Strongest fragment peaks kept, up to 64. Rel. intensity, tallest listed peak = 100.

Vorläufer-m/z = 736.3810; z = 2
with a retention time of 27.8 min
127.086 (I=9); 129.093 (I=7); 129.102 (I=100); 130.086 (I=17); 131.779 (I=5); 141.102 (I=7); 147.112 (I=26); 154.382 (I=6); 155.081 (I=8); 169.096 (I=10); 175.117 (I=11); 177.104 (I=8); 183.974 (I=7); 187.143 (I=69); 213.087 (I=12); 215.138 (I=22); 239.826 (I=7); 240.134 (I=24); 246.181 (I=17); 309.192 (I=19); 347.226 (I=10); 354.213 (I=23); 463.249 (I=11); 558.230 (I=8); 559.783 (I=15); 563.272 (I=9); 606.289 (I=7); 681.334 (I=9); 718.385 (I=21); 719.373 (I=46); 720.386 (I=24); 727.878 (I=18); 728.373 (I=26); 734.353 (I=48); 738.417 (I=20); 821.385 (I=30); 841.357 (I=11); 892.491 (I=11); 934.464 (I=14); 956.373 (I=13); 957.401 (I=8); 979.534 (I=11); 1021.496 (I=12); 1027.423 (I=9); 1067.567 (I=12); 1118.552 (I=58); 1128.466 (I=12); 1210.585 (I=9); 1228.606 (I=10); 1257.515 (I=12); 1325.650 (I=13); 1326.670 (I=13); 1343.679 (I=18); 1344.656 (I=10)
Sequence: KGPAPSLSPGSSC(cam)VK
Estimated confidence: near certain, 99%
Modified residues: carbamidomethylation on C13
Chemical formula: C62H106N18O21S
Calculated monoisotopic mass: 1470.7501 Da
Precursor error: -1.8 ppm
Matched intensity: 50%
From protein: Tetraspanin-10 (TSPAN10, Q9H1Z9)
Measured neutral mass: 1470.747 Da
Assignments:
127.086 (I=9) ?; 129.093 (I=7) ?; 129.102 (I=100) y1-H2O; 130.086 (I=17) y1-NH3; 131.779 (I=5) ?; 141.102 (I=7) ?; 147.112 (I=26) y1; 154.382 (I=6) ?; 155.081 (I=8) ?; 169.096 (I=10) b2-NH3; 175.117 (I=11) ?; 177.104 (I=8) ?; 183.974 (I=7) ?; 187.143 (I=69) ?; 213.087 (I=12) ?; 215.138 (I=22) ?; 239.826 (I=7) ?; 240.134 (I=24) ?; 246.181 (I=17) y2; 309.192 (I=19) ?; 347.226 (I=10) ?; 354.213 (I=23) b4; 463.249 (I=11) ?; 558.230 (I=8) ?; 559.783 (I=15) y11++; 563.272 (I=9) ?; 606.289 (I=7) ?; 681.334 (I=9) ?; 718.385 (I=21) ?; 719.373 (I=46) ?; 720.386 (I=24) ?; 727.878 (I=18) p-NH3++; 728.373 (I=26) p-NH3++ 13C; 734.353 (I=48) y7; 738.417 (I=20) b8; 821.385 (I=30) y8; 841.357 (I=11) ?; 892.491 (I=11) b10; 934.464 (I=14) y9; 956.373 (I=13) ?; 957.401 (I=8) ?; 979.534 (I=11) b11; 1021.496 (I=12) y10; 1027.423 (I=9) ?; 1067.567 (I=12) ?; 1118.552 (I=58) y11; 1128.466 (I=12) ?; 1210.585 (I=9) ?; 1228.606 (I=10) ?; 1257.515 (I=12) ?; 1325.650 (I=13) b14; 1326.670 (I=13) ?; 1343.679 (I=18) y14; 1344.656 (I=10) ?

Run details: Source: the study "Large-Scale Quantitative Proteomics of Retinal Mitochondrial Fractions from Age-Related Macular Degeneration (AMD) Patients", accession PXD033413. The sample was prepared from Homo sapiens. Peptides were produced with trypsin as the protease. The instrument was Orbitrap Fusion Lumos.